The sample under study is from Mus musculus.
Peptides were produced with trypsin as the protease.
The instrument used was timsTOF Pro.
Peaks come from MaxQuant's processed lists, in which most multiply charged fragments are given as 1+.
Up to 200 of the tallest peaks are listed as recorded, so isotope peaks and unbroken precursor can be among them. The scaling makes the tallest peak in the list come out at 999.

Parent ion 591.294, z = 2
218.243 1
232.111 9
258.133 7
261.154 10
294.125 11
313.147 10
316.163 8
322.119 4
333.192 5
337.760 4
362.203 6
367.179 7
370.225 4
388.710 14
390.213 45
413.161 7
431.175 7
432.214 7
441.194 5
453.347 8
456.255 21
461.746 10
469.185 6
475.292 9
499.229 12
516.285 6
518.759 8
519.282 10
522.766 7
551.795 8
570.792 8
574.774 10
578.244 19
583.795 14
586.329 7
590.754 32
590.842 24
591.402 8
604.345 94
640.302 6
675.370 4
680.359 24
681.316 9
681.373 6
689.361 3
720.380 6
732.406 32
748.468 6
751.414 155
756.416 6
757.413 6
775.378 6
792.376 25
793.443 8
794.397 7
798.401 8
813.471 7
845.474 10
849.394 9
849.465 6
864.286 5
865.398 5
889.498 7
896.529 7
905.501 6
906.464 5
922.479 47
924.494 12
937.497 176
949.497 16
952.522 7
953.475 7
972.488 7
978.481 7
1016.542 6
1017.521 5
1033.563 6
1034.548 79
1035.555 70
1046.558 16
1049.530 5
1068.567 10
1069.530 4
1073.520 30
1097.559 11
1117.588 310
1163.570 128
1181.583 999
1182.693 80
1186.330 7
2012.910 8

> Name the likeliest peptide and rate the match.
M[Oxidation]PWFK[hydroxyisobutyryl]GWK
Match confidence: high

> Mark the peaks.
1181.583,prec
937.497,y6
751.414,y5
604.345,y4
1034.548,y7
1035.555,y7 13C
390.213,y3
792.376,b5
578.244,b4
849.394,b6
316.163,y2-NH3
413.161,b3-H2O
431.175,b3
367.179,b3-CH4SO
1017.521,y7-NH3
333.192,y2

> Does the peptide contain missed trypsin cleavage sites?
No.

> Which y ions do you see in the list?
y2, y3, y4, y5, y6 and y7.